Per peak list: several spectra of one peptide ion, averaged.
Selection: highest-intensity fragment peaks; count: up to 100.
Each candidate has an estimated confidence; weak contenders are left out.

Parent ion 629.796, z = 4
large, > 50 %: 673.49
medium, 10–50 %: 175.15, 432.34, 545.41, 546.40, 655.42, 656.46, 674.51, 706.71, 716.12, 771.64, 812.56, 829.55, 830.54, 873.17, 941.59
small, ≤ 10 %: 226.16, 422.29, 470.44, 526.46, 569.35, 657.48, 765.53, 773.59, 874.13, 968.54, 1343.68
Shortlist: {"GVGHAFHFDM(ox)LDSEQGVQLQER": "almost certain"}
Molecular formula: C108H162N32O36S
Intensity explained: 83%
Bond coverage: 11 of 21
Residues whose order the peaks leave open: G1-A5, H7-D9, M10-D12, E14-Q15, Q20-E21
Assigned peaks: 175.15: y1; 422.29: b5; 432.34: y3; 470.44: y8-H2O^2; 545.41: y4; 546.40: y4+i; 569.35: b6; 655.42: y5-H2O; 656.46: y5-NH3; 657.48: y5-NH3+i; 673.49: y5; 674.51: y5+i; 716.12: b13^2; 771.64: b14-H2O^2; 812.56: y7-NH3; 829.55: y7; 830.54: y7+i; 873.17: b16^2; 968.54: b9; 1343.68: b12

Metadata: This one is from Zea mays. Fragmentation by HCD. Low-resolution MS/MS; allow 0.5 m/z on fragment masses.